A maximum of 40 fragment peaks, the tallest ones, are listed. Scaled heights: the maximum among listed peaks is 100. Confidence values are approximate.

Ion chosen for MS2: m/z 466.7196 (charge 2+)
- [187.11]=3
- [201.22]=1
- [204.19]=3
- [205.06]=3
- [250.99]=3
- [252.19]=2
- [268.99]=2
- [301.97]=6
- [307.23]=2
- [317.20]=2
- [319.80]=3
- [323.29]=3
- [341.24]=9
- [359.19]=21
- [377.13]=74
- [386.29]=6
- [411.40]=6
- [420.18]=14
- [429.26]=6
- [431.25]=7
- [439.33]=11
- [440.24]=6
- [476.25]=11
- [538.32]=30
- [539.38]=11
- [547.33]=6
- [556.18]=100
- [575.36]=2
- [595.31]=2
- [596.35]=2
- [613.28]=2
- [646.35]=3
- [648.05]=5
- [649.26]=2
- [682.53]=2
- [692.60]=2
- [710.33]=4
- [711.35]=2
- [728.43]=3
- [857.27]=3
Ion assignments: 556.18 -> b6 | 377.13 -> y4 | 538.32 -> b6-18 | 359.19 -> y4-18 | 439.33 -> b5-18 | 476.25 -> y5 | 547.33 -> y6 | 386.29 -> b4 | 301.97 -> y3-18 | 710.33 -> b8-18 | 187.11 -> y2-18 | 728.43 -> b8 | 596.35 -> b7-17 | 595.31 -> b7-18 | 613.28 -> b7
Sequences that fit:
- GLNTAVGDEG (confidence 0.99)
Modifications: none | Theoretical neutral mass: 931.4247 Da | Explained intensity: 73% | Backbone bonds with an ion: 5 of 9 | Protein: Enolase (eno, P37869) | Organism: Bacillus subtilis | Measured neutral mass: 931.425 Da | Peptide ends: one end was not made by the enzyme

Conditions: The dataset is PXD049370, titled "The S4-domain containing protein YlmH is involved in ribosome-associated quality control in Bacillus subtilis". The sample derives from Bacillus subtilis subsp. subtilis str. 168. The sample: strain: 168; material: cells; medium: LB; extract: anti-FLAG affinity pull-down, in-gel tryptic digest. Proteins were digested with trypsin. The mass spectrometer was Q Exactive Plus. Fragment m/z values are accurate only to about 0.5.